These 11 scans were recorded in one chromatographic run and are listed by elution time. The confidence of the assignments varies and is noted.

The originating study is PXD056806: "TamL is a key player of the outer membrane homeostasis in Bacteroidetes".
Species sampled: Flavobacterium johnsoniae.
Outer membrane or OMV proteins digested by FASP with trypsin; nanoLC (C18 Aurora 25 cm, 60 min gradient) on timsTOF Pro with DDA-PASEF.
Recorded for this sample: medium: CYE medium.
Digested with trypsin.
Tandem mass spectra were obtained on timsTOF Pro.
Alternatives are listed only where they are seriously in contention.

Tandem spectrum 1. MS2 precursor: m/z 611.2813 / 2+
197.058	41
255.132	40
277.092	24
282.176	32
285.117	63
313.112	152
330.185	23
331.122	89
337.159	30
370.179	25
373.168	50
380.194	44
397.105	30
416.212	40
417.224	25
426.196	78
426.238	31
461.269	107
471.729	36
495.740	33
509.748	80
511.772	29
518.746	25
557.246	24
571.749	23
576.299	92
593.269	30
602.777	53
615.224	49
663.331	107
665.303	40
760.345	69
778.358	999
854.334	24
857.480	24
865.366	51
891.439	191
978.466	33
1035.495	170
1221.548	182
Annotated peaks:
b4-H2O: 313.112
b4: 331.122
int DGSL: 373.168
b5-H2O: 426.196
y4: 461.269
y5: 576.299
prec-NH3^2: 602.777
y6: 663.331
y7-H2O: 760.345
y7: 778.358
y8: 891.439
y9: 978.466
y10: 1035.495
Leading candidate: ADGSLN(+0.98)SDTNVK (0.99)

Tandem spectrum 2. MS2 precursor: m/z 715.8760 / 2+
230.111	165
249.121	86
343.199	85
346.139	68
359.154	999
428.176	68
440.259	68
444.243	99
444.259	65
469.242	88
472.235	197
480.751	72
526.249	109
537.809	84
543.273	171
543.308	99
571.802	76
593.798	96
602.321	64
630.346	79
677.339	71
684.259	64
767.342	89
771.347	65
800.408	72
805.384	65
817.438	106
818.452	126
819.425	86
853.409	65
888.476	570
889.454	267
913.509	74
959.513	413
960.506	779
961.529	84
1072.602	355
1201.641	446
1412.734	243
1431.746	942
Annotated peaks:
b2: 230.111
y3-NH3: 343.199
b3: 359.154
a4: 444.243
b4: 472.235
b5-NH3: 526.249
b5: 543.273
y5-NH3: 543.308
y6-NH3: 630.346
b8-NH3: 767.342
y8-NH3: 800.408
y8: 817.438
b9-H2O: 853.409
y9: 888.476
y10: 959.513
y11: 1072.602
y12: 1201.641
Leading candidate: TQEIAAT(-18.01)SSTVNVK (0.15); TQEIAATS(-18.01)STVNVK (0.10); TQEIAATSST(-18.01)VNVK (0.10); TQEIAATSS(-18.01)TVNVK (0.05); something else (0.60)

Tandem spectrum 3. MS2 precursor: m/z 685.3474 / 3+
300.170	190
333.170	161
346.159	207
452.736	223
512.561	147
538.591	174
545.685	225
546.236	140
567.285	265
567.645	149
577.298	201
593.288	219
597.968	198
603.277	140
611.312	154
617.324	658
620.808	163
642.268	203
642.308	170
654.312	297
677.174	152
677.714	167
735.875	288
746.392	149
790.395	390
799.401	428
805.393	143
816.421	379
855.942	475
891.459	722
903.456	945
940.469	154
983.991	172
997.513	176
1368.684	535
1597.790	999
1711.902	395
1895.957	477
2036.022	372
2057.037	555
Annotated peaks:
b6-H2O: 567.285
y6: 617.324
y15-H2O^2: 790.395
y15^2: 799.401
y8: 816.421
y16^2: 855.942
y17^2: 891.459
y9: 903.456
y13: 1368.684
y15: 1597.790
y18: 1895.957
Leading candidate: ASNALQTTHNLSAQGNLGEK (0.90)

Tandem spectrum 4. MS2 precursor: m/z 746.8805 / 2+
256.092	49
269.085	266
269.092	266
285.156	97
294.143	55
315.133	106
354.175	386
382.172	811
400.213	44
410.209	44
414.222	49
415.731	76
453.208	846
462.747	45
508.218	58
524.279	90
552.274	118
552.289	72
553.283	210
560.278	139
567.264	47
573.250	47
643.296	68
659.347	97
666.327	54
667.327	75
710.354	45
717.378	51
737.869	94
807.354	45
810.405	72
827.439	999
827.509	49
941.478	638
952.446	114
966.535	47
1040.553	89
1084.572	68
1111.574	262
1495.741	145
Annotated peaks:
b3: 269.085
int NGL: 285.156
a4: 354.175
b4: 382.172
y8^2: 414.222
b5: 453.208
a6: 524.279
b6: 552.274
y5: 560.278
y6: 659.347
b7: 666.327
prec-H2O^2: 737.869
y8-NH3: 810.405
y8: 827.439
y9: 941.478
y10: 1040.553
y11: 1111.574
Leading candidate: N(-17.03)NGLAVNPAVNDVGR (0.35); NN(-17.03)GLAVNPAVNDVGR (0.35); something else (0.30)

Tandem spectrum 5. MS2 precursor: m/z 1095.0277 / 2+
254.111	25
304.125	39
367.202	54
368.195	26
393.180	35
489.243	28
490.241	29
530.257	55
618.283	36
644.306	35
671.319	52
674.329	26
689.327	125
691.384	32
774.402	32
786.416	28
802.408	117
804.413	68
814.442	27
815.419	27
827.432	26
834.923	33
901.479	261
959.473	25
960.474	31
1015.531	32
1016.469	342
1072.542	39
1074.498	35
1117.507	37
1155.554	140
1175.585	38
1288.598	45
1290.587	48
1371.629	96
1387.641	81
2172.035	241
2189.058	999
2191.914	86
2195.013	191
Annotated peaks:
b3-H2O: 254.111
y3: 367.202
y4: 530.257
b6: 618.283
b7-H2O: 671.319
b7: 689.327
b8: 802.408
b9: 901.479
y19^2: 959.473
b10: 1015.531
y10: 1016.469
b11: 1072.542
y11: 1117.507
y13: 1288.598
y14: 1387.641
prec: 2189.058
Leading candidate: EAAAQFALVNGTPGGTSSYGYK (0.90)

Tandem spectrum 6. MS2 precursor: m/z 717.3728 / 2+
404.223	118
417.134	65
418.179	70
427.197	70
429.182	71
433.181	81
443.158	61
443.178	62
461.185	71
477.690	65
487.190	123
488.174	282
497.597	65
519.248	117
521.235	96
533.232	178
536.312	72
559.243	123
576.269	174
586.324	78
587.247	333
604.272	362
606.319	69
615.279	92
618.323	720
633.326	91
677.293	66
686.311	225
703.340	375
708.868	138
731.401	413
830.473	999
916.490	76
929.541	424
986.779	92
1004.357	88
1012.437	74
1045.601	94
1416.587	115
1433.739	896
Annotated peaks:
y4: 404.223
b5-H2O: 487.190
b5-NH3: 488.174
y5: 519.248
b6-NH3: 587.247
b6: 604.272
y6: 618.323
b7-NH3: 686.311
b7: 703.340
prec-NH3^2: 708.868
y7: 731.401
y8: 830.473
y9: 929.541
prec: 1433.739
Leading candidate: AN(+0.98)GFNVVIVDTAGR (0.85); something else (0.15)

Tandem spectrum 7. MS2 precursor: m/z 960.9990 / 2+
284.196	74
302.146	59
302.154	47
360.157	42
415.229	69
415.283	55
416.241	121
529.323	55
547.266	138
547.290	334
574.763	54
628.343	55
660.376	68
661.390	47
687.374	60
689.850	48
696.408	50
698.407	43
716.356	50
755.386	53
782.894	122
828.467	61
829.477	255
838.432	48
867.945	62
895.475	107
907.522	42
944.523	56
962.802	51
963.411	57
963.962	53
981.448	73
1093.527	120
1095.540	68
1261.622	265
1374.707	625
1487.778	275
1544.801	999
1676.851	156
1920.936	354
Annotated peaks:
int ILG: 284.196
int LGM: 302.154
y3-NH3: 360.157
b10^2: 547.266
y5: 547.290
y6: 660.376
y8: 828.467
b16^2: 838.432
b10: 1093.527
b12: 1261.622
b13: 1374.707
b14: 1487.778
b15: 1544.801
Leading candidate: LGQVVEHESNPAILGMIN (0.90)

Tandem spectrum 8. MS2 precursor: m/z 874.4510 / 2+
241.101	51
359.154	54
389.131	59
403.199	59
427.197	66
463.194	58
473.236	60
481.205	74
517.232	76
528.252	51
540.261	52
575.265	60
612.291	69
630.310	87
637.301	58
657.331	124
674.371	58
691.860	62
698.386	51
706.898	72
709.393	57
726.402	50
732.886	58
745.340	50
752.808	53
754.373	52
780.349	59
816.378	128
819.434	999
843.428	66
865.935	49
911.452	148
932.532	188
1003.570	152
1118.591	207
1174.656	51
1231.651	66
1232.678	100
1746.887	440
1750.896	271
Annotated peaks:
int PSFA: 403.199
b6: 517.232
b7-H2O: 612.291
b7: 630.310
b8: 745.340
b9: 816.378
y7: 819.434
prec-NH3^2: 865.935
b10-H2O: 911.452
y8: 932.532
y9: 1003.570
y10: 1118.591
y11: 1231.651
Leading candidate: GSVGTDLN(+0.98)AIPSFAIER (0.90)

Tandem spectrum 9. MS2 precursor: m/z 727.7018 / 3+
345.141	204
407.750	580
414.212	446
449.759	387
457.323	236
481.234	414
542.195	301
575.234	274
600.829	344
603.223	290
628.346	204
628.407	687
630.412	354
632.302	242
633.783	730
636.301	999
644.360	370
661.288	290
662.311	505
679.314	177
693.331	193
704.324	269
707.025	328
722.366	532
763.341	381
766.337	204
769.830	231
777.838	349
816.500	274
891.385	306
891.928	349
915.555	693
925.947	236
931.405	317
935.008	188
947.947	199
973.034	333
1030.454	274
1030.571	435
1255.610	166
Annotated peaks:
int N(+0.98)GAT: 345.141
y6^2: 407.750
int WLN: 414.212
y7-NH3^2: 449.759
y10^2: 600.829
y5: 628.407
b12^2: 633.783
b6: 636.301
y11^2: 644.360
y7: 915.555
y8: 1030.571
Leading candidate: YKN(+0.98)GATEESGLDTWLNLLR (0.70); something else (0.30)

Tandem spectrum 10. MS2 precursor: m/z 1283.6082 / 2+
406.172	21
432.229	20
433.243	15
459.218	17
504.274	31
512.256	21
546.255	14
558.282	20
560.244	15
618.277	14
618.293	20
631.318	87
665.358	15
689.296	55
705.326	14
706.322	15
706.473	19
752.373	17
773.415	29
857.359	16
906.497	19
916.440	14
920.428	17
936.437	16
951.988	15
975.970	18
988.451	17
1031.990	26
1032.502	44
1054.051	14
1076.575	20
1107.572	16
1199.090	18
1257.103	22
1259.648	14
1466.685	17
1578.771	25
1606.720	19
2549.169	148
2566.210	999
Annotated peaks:
y3: 432.229
b6: 618.293
b7: 705.326
b9: 988.451
y17^2: 1031.990
y9: 1107.572
y13: 1578.771
b14: 1606.720
prec: 2566.210
Leading candidate: DGIFANSPWIDENFN(+0.98)TIQAWAR (0.40); DGIFANSPWIDENFNTIQ(+0.98)AWAR (0.30); something else (0.30)

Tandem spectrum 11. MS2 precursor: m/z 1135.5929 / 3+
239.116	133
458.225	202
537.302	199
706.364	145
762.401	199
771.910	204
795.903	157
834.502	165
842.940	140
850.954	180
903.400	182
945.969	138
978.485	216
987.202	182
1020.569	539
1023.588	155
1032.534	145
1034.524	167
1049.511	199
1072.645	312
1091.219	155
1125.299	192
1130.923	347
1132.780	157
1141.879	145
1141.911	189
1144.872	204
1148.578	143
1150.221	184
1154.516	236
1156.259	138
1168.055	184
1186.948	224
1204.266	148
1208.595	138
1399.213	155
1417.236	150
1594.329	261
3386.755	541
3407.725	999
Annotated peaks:
b5: 458.225
y5: 537.302
b14-NH3^2: 706.364
b15-H2O^2: 762.401
y8: 834.502
y10: 1020.569
y31-H2O^2: 1594.329
Leading candidate: VVGSDSDKIQQIASISANNDEVIGELIATAFAK isolated at M+1 (0.35); VVGSDSDKIQQ(+0.98)IASISANNDEVIGELIATAFAK (0.05); VVGSDSDKIQ(+0.98)QIASISANNDEVIGELIATAFAK (0.05); something else (0.55)